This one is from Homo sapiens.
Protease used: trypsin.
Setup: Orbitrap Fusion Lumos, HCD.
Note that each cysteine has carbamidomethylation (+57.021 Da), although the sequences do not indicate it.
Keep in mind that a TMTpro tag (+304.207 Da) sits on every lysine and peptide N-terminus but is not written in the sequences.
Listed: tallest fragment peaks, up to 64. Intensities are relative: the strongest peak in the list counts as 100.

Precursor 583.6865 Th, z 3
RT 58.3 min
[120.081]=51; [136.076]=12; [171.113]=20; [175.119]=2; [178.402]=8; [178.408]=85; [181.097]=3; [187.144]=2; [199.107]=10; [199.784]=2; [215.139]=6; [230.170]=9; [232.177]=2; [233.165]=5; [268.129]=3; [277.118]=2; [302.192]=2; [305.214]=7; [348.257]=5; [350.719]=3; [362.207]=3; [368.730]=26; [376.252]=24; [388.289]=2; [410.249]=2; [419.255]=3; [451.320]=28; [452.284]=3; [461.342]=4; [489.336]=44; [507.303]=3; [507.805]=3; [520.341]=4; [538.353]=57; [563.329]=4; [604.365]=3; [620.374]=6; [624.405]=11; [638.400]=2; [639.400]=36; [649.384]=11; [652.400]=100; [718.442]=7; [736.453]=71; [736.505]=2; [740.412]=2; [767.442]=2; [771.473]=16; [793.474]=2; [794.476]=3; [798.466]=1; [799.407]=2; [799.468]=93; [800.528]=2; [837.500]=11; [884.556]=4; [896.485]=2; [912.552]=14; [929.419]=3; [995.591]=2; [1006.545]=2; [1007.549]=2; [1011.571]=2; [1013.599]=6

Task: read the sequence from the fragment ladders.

Taking the precursor at m/z 583.6865 with its charge of 3+, we get a neutral mass of 1748.038 Da.

From the C-terminus, the y series, with water plus one proton (19.018) as its origin:
y1 451.320: +432.302 = K(+304.21)
y2 538.353: +87.033 = S
y3 639.400: +101.047 = T
y4 736.453: +97.053 = P
y5 837.500: +101.047 = T
Step from the last y ion to MH+: 911.54 = a gap that this step does not resolve

b ions, from the N-terminus, starting at a proton (1.007):
b1 376.252: +375.245 = A with the terminal +304.21
b2 489.336: +113.084 = L/I
b3 652.400: +163.064 = Y
b4 799.468: +147.068 = F
b5 912.552: +113.084 = L/I
b6 1013.599: +101.047 = T

Peptide: ALYFITPTSK | calculated mass: 1748.037 Da. The masses do not tell L from I, so that choice is not read from the ladders.

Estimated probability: 99%
Peak labels: y1 451.320, y2 538.353, y3 639.400, y4 736.453, y4 2+ 368.730, y5 837.500, y5 2+ 419.255, b1 376.252, b2 489.336, b3 652.400, b4 799.468, b5 912.552, b6 1013.599, y2-H2O 520.341, y4-H2O 718.442, y5-H2O 2+ 410.249, b6-H2O 995.591, a1 348.257, a2 461.342, a3 624.405, a4 771.473, a5 884.556, TP-CO internal 171.113, TP-H2O internal 181.097, IT-CO internal 187.144, TP internal 199.107, IT internal 215.139, FIT internal 362.207, immonium F 120.081, immonium Y 136.076, whole tag 305.214